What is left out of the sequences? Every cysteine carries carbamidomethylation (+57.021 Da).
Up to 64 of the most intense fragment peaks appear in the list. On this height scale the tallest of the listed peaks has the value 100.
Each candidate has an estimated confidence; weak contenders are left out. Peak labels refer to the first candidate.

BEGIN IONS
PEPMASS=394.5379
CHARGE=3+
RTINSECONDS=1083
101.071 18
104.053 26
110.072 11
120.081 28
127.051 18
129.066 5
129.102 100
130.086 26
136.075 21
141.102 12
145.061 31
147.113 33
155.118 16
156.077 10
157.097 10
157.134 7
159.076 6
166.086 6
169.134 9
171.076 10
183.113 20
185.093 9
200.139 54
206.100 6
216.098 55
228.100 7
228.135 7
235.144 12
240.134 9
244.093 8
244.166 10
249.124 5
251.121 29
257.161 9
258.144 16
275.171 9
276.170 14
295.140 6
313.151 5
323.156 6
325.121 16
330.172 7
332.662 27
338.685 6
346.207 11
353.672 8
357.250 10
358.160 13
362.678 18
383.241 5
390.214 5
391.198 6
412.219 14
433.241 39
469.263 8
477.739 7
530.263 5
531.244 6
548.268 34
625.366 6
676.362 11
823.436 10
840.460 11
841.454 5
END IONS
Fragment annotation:
y_1-H2O	129.10
a_2	200.14
y_4	433.24
y_5	548.27
y_1	147.11
Imm-F	120.08
Imm-M	104.05
y_1-NH3	130.09
Imm-Q	101.07
y_2-NH3	258.14
y_7²⁺	412.22
y_6	676.36
y_3	346.21
y_7	823.44
y_2-H2O	257.16
y_2	275.17
y_8²⁺	477.74
b_2	228.14
y_6-NH3²⁺	330.17
y_6²⁺	338.69
y_5-NH3	531.24
int FKD	391.20
Assignment: NLMFKDSAQK, probability 99%
Calculated mass: 1180.5910 Da
Mass error: +0.7 ppm
Explained intensity: 48%
Cleavages seen: 8 of 9
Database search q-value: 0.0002
Residues whose order the peaks leave open: N1-L2

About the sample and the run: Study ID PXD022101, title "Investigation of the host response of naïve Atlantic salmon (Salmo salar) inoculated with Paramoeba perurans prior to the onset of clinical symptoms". The origin of the sample is Salmo salar. Experimental condition: material: blood serum. Protease: trypsin. Spectra were recorded on Q Exactive using HCD fragmentation.